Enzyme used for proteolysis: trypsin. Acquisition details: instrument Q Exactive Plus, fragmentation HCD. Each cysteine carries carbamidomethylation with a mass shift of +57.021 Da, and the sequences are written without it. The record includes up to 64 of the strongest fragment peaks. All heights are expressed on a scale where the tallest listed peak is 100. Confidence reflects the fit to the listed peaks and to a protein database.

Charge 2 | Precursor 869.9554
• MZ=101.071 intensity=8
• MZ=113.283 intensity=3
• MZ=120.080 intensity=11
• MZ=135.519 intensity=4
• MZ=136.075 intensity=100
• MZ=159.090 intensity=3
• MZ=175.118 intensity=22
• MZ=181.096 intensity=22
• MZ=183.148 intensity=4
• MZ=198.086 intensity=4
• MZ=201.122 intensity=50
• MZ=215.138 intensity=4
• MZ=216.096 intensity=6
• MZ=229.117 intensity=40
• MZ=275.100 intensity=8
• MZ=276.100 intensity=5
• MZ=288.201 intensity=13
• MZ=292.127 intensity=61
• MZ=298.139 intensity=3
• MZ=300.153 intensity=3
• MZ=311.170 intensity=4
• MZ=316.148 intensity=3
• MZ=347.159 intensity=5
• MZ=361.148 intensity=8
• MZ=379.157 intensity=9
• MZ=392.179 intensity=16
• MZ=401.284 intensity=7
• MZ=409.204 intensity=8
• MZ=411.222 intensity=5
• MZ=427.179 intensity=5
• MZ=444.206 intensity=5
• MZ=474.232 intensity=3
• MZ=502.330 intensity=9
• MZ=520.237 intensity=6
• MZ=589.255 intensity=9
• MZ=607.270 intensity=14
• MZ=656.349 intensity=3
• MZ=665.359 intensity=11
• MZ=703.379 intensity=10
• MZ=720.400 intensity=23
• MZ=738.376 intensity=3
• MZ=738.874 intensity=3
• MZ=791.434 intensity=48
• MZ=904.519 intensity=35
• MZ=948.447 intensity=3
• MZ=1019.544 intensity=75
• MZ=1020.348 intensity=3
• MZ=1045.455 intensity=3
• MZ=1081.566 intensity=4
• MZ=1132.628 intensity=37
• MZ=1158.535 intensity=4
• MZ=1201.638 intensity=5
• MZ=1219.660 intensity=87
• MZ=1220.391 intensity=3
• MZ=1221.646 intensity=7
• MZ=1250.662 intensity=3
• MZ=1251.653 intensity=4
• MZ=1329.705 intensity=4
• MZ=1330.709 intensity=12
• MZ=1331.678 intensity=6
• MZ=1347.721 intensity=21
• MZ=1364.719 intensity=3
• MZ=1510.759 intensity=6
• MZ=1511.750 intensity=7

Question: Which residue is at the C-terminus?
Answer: Arginine (R)

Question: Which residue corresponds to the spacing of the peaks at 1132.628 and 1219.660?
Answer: The gap is 87.032, which matches serine (S), residue mass 87.032.

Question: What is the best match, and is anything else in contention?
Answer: DIYQSLDLAW[+31.9898]TLLR, 90%

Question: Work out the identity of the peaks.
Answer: [(101.071, "Q immonium"), (136.075, "Y immonium"), (159.090, "W immonium"), (175.118, "y1"), (198.086, "internal-QS-H2O"), (201.122, "a2"), (215.138, "internal-TL"), (216.096, "internal-QS"), (229.117, "b2"), (288.201, "y2"), (292.127, "internal-YQ"), (298.139, "internal-SLD-H2O"), (300.153, "internal-DLA"), (316.148, "internal-SLD"), (361.148, "internal-YQS-H2O"), (379.157, "internal-YQS"), (392.179, "b3"), (401.284, "y3"), (444.206, "internal-QSLD"), (502.330, "y4"), (520.237, "b4"), (589.255, "b5-H2O"), (607.270, "b5"), (665.359, "y11-H2O^2"), (703.379, "y5-NH3"), (720.400, "y5"), (791.434, "y6"), (904.519, "y7"), (1019.544, "y8"), (1132.628, "y9"), (1219.660, "y10"), (1329.705, "y11-H2O"), (1347.721, "y11")]

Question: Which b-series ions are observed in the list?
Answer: b2, b3, b4 and b5.